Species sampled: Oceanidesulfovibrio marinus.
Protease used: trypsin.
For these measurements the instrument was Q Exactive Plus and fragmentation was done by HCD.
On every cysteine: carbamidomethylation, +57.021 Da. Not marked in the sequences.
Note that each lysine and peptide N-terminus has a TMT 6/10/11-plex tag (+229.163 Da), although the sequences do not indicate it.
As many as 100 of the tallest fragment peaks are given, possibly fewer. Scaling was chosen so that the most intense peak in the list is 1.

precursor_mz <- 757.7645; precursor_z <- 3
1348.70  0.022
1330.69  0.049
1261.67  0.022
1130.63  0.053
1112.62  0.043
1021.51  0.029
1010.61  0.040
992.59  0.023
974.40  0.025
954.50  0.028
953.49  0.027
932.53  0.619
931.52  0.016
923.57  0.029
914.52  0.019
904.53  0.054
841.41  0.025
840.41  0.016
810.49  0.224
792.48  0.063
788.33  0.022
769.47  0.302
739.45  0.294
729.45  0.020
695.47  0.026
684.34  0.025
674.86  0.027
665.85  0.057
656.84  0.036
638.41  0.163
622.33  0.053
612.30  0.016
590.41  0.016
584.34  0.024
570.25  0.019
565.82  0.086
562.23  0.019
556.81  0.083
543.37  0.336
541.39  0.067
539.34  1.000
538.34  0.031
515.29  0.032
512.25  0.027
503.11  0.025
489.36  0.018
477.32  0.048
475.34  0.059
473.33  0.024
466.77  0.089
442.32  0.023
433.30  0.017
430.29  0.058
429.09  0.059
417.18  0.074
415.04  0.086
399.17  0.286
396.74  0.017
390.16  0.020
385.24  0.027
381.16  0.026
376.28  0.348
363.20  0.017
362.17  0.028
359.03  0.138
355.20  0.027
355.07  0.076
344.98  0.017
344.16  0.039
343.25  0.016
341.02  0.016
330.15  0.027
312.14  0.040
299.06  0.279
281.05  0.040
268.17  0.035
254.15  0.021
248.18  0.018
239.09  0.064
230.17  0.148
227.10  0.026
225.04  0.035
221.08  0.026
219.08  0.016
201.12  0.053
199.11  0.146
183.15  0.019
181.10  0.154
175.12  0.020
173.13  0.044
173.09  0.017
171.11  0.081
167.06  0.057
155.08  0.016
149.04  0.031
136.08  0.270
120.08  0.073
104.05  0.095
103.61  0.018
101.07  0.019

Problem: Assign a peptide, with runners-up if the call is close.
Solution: SLLPEYPTMSLATVYK - 0.99

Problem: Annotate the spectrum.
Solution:
539.34: y2
932.53: b6
376.28: y1
543.37: b3
769.47: b5
739.45: y4
136.08: Y immonium
810.49: y5
638.41: y3
181.10: int(PT-H2O)
230.17: cleaved tag
199.11: int(PT)
104.05: M immonium
171.11: int(PT-CO)
417.18: int(PTMS)
792.48: y5-H2O
430.29: b2
904.53: a6
1130.63: b8
201.12: int(SL)
1330.69: b10-H2O
173.13: int(SL-CO)
1112.62: b8-H2O
1010.61: y7
312.14: int(PTM-H2O)
344.16: int(YPT-H2O)
923.57: y6
362.17: int(YPT)
330.15: int(PTM)
227.10: int(PE)
992.59: y7-H2O
1348.70: b10
1261.67: b9
390.16: int(PEY)
914.52: b6-H2O
173.09: int(AT)
396.74: y5-H2O++
155.08: int(AT-H2O)
219.08: int(MS)